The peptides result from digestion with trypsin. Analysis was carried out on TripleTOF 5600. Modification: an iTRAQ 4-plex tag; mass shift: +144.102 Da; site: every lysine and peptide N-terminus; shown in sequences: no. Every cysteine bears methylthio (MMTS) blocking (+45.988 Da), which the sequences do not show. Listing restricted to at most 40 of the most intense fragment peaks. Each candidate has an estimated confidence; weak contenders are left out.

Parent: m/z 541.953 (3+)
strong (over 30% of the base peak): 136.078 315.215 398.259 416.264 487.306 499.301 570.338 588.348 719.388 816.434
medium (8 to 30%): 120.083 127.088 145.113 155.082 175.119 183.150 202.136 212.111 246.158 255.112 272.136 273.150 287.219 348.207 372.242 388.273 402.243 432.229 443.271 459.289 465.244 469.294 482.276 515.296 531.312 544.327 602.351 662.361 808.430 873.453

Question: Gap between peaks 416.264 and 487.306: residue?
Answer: The step is 71.042; alanine (A) has residue mass 71.037 and matches it.

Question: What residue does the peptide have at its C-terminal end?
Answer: R, arginine.

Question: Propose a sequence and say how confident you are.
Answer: GITATYGPGYPLNR, secure, 99%

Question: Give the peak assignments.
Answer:
int GP-CO	127.088
immonium Y	136.078
int GP	155.082
y(1)	175.119
y(2)-NH3	272.136
a(2)	287.219
b(2)	315.215
a(3)	388.273
b(3)-H2O	398.259
y(3)	402.243
b(3)	416.264
b(4)-H2O	469.294
y(4)-NH3	482.276
b(4)	487.306
y(4)	499.301
b(5)-H2O	570.338
b(5)	588.348
y(5)	662.361
y(6)	719.388
b(7)	808.430
y(7)	816.434
y(8)	873.453